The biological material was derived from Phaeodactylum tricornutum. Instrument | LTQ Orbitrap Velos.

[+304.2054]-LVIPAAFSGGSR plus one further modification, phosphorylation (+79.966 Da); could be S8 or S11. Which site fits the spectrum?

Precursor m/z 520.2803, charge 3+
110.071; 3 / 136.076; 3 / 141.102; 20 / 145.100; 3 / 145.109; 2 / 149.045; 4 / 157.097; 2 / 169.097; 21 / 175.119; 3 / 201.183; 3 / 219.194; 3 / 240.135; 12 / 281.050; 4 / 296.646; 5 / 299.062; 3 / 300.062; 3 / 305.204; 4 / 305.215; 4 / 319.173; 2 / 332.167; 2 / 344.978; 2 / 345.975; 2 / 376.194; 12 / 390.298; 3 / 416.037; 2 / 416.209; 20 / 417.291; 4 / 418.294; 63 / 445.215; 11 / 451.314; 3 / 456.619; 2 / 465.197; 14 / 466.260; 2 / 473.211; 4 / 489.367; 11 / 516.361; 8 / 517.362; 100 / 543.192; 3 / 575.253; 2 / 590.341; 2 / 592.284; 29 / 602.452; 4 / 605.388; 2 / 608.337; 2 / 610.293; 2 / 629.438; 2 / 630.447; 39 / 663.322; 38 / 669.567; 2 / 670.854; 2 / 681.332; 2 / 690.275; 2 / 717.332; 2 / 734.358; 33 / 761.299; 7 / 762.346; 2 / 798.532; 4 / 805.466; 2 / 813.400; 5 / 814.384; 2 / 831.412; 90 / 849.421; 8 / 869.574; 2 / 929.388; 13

The modification is placed on S8, which gives [+304.2054]-LVIPAAFS[+79.9663]GGSR. Ion(s) y3 at 319.173 and y4 at 376.194: match for S8, no match for S11.

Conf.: near certain, 99%
Assignments: y1 = 175.119; y3 = 319.173; y4 = 376.194; y5 = 543.192; y7 = 761.299; y9 = 929.388; y9++ = 465.197; b1 = 418.294; b2 = 517.362; b3 = 630.447; b5 = 798.532; b6 = 869.574; y5-H3PO4 = 445.215; y6-H3PO4 = 592.284; y6-H3PO4++ = 296.646; y7-H3PO4 = 663.322; y7-H3PO4++ = 332.167; y8-H3PO4 = 734.358; y9-H3PO4 = 831.412; y9-H3PO4++ = 416.209; a1 = 390.298; a2 = 489.367; a3 = 602.452; internal-PA-CO = 141.102; internal-PA = 169.097; internal-PAA = 240.135; whole tag = 305.215